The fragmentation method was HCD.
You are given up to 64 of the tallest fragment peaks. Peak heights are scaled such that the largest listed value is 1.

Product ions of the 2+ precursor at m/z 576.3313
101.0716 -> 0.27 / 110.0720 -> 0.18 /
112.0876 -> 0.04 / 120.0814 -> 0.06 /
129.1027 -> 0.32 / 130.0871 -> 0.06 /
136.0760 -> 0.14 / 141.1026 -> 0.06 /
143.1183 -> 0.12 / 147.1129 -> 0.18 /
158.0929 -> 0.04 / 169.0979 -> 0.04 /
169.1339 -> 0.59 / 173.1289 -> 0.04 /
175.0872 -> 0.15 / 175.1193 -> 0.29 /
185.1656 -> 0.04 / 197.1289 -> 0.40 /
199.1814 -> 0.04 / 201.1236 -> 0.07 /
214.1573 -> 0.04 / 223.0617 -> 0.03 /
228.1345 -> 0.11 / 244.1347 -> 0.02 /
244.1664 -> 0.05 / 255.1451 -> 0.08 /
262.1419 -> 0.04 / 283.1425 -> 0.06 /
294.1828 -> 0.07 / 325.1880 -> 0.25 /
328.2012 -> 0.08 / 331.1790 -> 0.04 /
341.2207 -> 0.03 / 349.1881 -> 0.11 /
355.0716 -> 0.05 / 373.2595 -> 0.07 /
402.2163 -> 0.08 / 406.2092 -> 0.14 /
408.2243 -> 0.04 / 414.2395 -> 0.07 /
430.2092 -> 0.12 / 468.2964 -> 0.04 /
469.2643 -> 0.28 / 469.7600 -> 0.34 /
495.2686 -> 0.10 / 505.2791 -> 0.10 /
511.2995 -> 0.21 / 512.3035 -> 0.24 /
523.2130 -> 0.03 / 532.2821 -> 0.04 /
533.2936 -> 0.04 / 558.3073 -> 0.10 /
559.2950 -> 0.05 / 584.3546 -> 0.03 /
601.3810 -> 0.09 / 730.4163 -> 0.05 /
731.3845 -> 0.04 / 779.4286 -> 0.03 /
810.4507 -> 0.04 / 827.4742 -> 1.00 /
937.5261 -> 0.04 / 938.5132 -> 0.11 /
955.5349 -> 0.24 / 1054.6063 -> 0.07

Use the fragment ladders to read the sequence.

Given a precursor m/z of 576.3313 and a charge of 2+, the neutral mass equals 1150.648 Da.

y ladder (C-terminus first), start = water + proton (19.018):
y1 175.1193: +156.1015 = R
y 601.3810: +426.2617 = residues left unassigned
y 730.4163: +129.0353 = E
y 827.4742: +97.0579 = P
y 955.5349: +128.0607 = Q
y 1054.6063: +99.0714 = V
Spacing between the final y ion and MH+: 97.05 = P

We read the b series from the N-terminus, starting from a proton (1.007):
b2 197.1289: +196.1216 = tentatively P + V, order unknown
b3 325.1880: +128.0591 = Q

These steps get as far as PVQPE(426.2617 Da)R, leaving the gaps open.

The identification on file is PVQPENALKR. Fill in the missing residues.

426.2617 = NALK (calculated 426.259)
Total: 1150.646 Da calculated, 1150.648 Da from the precursor.

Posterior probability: 99%
Annotated peaks: 827.4742 y7, 169.1339 a2, 197.1289 b2, 469.7600 y8-17^2, 175.1193 y1, 469.2643 y8-18^2, 101.0716 imm Q, 325.1880 b3, 955.5349 y8, 938.5132 y8-17, 228.1345 internal VQ, 601.3810 y5, 414.2395 y7^2, 1054.6063 y9, 730.4163 y6, 112.0876 imm R-17, 810.4507 y7-17, 937.5261 y8-18, 158.0929 y1-17, 584.3546 y5-17